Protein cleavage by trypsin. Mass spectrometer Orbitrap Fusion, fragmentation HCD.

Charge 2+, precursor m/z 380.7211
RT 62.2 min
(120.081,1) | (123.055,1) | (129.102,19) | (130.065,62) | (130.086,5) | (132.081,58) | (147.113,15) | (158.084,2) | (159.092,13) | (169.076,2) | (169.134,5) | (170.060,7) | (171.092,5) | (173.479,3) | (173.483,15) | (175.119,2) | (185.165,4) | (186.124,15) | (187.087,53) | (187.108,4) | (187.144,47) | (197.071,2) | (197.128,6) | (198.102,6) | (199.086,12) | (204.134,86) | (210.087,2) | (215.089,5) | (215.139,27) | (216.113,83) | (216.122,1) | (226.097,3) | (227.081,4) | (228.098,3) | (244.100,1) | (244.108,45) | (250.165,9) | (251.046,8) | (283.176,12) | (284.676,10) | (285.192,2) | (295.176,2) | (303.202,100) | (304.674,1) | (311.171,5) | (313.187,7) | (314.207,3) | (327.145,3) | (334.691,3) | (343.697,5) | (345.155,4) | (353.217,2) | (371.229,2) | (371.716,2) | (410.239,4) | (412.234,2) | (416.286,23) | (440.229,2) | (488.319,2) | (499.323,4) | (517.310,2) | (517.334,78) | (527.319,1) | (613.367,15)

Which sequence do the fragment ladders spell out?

A neutral mass of 759.428 Da follows from the precursor at m/z 380.7211 with charge 2+.

y series, C-terminal end first, starting from the mass of water plus a proton (19.018):
y1 147.113: +128.095 = K
y2 204.134: +57.021 = G
y3 303.202: +99.068 = V
y4 416.286: +113.084 = L/I
y5 517.334: +101.048 = T
Delta (MH+ - last y): 243.10 = a gap that may be D + Q, or E + N, or G + W (this step gives no order)

b ladder from the N-terminus, baseline proton = 1.007:
b2 244.108: +243.101 = a gap that may be D + Q, or E + N, or G + W (this step gives no order)
b3 345.155: +101.047 = T

These singly charged ions give only part of the sequence: <gap 243.101>TLVGK. Leu and Ile weigh the same, so both are written L.

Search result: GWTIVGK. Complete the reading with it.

243.101: GW, 243.101 by calculation
Peptide mass: 759.428 Da (calculated).

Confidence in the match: very high, 99%
Fragment matches:
* 129.102 = y1-H2O
* 130.086 = y1-NH3
* 147.113 = y1
* 159.092 = immonium W
* 186.124 = y2-H2O
* 187.108 = y2-NH3
* 187.144 = internal-TI-CO
* 197.128 = internal-TI-H2O
* 204.134 = y2
* 215.139 = internal-TI
* 216.113 = a2
* 226.097 = b2-H2O
* 244.108 = b2
* 250.165 = y5-H2O++
* 285.192 = y3-H2O
* 303.202 = y3
* 314.207 = internal-TIV
* 327.145 = b3-H2O
* 343.697 = y6-NH3++
* 345.155 = b3
* 371.229 = internal-TIVG
* 371.716 = precursor-H2O++
* 416.286 = y4
* 440.229 = b4-H2O
* 499.323 = y5-H2O
* 517.334 = y5